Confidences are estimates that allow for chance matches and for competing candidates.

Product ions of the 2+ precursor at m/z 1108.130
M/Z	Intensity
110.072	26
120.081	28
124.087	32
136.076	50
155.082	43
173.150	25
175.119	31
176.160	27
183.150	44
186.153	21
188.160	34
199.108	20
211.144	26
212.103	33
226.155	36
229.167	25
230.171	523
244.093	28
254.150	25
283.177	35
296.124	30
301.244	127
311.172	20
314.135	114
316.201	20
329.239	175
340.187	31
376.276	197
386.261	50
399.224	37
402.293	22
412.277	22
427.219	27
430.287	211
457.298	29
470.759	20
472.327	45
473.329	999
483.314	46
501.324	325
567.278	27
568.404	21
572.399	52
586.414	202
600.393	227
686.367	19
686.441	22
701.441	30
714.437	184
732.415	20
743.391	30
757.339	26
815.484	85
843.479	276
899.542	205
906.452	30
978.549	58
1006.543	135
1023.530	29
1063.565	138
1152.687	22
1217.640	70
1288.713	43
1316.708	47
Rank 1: (tmt)-VTAVNEYGPGVPTDIPK(tmt)
How sure: 0.99
Mods: a TMT 6/10/11-plex tag on the N-terminus and a TMT 6/10/11-plex tag on K17 | Elemental formula: C95[13C]8H165N21[15N]2O30 | Matched intensity: 87% | Bond coverage: 14 of 16 | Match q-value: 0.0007 | Protein's organism: Mus musculus | Measured neutral mass: 2214.245 Da
Annotation: {"136.076": "Imm-Y", "155.082": "internal GP", "183.150": "internal IP-CO", "199.108": "internal PT", "211.144": "internal IP", "212.103": "internal GPG", "230.171": "intact tag", "244.093": "internal NE", "254.150": "internal PGV", "296.124": "internal PTD-H2O", "301.244": "a1", "311.172": "internal GPGV", "314.135": "internal PTD", "329.239": "b1", "376.276": "y1", "402.293": "a2", "412.277": "b2-H2O", "427.219": "internal PTDI", "430.287": "b2", "473.329": "y2", "483.314": "b3-H2O", "501.324": "b3", "567.278": "internal PGVPTD", "568.404": "y3-H2O", "572.399": "a4", "586.414": "y3", "600.393": "b4", "686.441": "a5", "701.441": "y4", "714.437": "b5", "815.484": "a6", "843.479": "b6", "899.542": "y6", "978.549": "a7", "1006.543": "b7", "1063.565": "b8", "1152.687": "y9", "1217.640": "b10", "1288.713": "a11", "1316.708": "b11"}

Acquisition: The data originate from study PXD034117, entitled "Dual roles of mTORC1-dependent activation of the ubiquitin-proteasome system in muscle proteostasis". Source organism: Mus musculus. The sample: material: skeletal muscle. Enzyme used for proteolysis: trypsin. Instrument: Q Exactive HF.